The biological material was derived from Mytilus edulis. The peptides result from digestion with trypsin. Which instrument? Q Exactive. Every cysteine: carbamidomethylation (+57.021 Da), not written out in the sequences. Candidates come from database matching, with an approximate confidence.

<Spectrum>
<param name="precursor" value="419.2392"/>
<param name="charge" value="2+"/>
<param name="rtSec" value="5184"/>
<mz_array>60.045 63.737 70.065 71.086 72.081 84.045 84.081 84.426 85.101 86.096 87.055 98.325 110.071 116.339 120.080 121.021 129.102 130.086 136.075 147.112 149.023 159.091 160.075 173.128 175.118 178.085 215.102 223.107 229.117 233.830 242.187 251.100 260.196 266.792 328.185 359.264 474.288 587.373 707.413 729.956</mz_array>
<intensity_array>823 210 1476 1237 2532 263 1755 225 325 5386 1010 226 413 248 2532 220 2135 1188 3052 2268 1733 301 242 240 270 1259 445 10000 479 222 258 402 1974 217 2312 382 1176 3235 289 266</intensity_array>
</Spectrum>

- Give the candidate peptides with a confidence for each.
  SYLDVLK
ID confidence: 95%

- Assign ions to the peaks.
  60.05 a1
72.08 immonium V
84.08 immonium K-17
86.10 immonium L/I
129.10 y1-18
130.09 y1-17
136.08 immonium Y
147.11 y1
215.10 internal DV
223.11 a2
229.12 internal LD
242.19 y2-18
251.10 b2
260.20 y2
328.19 internal LDV
359.26 y3
474.29 y4
587.37 y5

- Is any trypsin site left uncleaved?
  No, none.

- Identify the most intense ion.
  Identity of m/z 223.107: a2 - the first 2 residues (SY), charge 1+, minus CO.